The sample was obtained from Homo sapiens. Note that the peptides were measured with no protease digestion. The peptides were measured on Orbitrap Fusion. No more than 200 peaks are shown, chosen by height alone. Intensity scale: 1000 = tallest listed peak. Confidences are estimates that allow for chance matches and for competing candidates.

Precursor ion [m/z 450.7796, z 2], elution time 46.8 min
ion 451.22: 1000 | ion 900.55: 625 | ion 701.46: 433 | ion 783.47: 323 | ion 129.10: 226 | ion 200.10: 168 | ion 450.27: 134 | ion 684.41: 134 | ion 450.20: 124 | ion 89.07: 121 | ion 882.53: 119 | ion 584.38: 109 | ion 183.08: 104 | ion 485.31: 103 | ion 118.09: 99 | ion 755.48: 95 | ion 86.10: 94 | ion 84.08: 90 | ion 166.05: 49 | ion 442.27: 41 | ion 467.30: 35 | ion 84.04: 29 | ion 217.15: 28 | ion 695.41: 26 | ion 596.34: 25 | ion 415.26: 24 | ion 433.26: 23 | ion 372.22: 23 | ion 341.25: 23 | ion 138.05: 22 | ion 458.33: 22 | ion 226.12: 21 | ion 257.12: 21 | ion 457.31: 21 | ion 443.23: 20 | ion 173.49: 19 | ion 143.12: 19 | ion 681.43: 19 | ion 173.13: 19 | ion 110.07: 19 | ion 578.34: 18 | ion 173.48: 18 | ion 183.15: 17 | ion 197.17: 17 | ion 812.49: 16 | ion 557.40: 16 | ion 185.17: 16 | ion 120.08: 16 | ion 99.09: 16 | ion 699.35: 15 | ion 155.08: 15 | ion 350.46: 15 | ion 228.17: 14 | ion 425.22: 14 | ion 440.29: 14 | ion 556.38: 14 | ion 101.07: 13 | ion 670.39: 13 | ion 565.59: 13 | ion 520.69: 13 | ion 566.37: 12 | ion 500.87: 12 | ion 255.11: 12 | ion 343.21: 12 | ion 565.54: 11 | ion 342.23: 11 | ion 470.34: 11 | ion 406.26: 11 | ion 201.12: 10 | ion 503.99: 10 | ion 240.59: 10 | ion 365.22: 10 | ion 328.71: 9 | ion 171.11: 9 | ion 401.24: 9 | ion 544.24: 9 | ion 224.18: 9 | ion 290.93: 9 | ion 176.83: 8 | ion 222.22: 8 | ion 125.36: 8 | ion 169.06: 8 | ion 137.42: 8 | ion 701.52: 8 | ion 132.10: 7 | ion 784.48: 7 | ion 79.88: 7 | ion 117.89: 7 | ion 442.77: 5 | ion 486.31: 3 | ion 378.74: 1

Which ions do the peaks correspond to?
84.04	Imm-Q-NH3
84.08	Imm-K-NH3
86.10	Imm-L/I
101.07	Imm-Q
118.09	y1
183.08	b2-NH3
200.10	b2
217.15	y2
228.17	int(VK)
257.12	b3
341.25	int(VKL)
342.23	y7-H2O++
372.22	int(GSVK)
406.26	y8-H2O++
415.26	y8++
425.22	b5-H2O
442.27	prec-NH3++
442.77	prec-NH3++ iso1
443.23	b5
458.33	y4
557.40	y5
684.41	b7
701.46	y7
755.48	a8
783.47	b8
784.48	b8 iso1
812.49	y8-NH3
900.55	prec

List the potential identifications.
AQGSVKLVV
Confidence: almost certain, 99%
Alternatives: n/a